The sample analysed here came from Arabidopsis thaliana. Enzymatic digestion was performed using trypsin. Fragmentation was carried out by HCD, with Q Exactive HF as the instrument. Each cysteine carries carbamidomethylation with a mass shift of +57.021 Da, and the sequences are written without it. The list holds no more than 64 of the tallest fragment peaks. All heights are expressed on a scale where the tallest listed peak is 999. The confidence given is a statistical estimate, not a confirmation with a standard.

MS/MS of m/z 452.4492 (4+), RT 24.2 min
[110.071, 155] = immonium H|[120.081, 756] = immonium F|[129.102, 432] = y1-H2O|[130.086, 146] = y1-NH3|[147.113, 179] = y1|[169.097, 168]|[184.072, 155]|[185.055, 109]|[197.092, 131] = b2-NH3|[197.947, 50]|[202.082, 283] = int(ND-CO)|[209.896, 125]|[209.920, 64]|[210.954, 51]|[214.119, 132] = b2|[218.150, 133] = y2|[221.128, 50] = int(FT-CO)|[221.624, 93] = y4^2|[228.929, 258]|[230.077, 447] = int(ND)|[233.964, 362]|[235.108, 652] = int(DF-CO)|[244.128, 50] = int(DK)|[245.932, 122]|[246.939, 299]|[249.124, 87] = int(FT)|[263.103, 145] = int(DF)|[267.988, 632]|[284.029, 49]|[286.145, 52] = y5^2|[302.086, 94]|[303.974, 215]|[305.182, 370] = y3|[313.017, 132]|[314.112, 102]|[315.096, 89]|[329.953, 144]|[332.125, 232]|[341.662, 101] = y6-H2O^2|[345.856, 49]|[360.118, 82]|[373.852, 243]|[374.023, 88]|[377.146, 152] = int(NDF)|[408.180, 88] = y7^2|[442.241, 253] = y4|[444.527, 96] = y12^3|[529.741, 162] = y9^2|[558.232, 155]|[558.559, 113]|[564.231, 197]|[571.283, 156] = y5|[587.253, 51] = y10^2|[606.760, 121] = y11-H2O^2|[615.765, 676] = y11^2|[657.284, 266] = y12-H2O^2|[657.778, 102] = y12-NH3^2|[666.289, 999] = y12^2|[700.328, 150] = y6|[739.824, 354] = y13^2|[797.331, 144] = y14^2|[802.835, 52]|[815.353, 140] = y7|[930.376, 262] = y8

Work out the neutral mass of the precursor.
1805.768 Da, calculated as (m/z − 1.00728) × 4.

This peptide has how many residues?
Number of residues: 16.

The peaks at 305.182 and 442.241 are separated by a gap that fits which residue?
The separation is 137.059, consistent with histidine (H) at residue mass 137.059.

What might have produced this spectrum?
#1 VNDFTGDKDDEEHSAK [very high]

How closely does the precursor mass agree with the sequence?
Calculated m/z: 452.4499; error: -1.5 ppm.

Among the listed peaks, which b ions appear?
b2.

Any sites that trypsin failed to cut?
Yes, 1: after K8.

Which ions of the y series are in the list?
y1, y2, y3, y4, y5, y6, y7, y8, y9, y10, y11, y12, y13 and y14.